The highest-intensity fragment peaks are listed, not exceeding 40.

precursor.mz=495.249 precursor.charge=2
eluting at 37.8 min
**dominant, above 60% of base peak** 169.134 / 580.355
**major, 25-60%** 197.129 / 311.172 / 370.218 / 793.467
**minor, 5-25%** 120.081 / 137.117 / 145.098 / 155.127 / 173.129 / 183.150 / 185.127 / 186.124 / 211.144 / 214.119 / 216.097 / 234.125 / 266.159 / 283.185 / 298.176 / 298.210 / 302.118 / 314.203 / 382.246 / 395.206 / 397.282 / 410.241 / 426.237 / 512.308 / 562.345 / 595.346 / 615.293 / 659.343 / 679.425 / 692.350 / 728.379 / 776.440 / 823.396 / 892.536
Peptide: NFIEGDYK(+4.03) 50%
Observed mass: 988.483 Da
Assignments:
ion	m/z
a2	234.125
immonium F	120.081
y2	314.203
y6	728.379
y5	615.293

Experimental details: Material from Homo sapiens was analysed. Experimental condition: strain: HAP1; material: cells; dose: 5 µM; time: 4 hours; extract: diGly (ubiquitin remnant) peptide enrichment. Protease used: trypsin. MS/MS on Q Exactive Plus, fragmentation by HCD.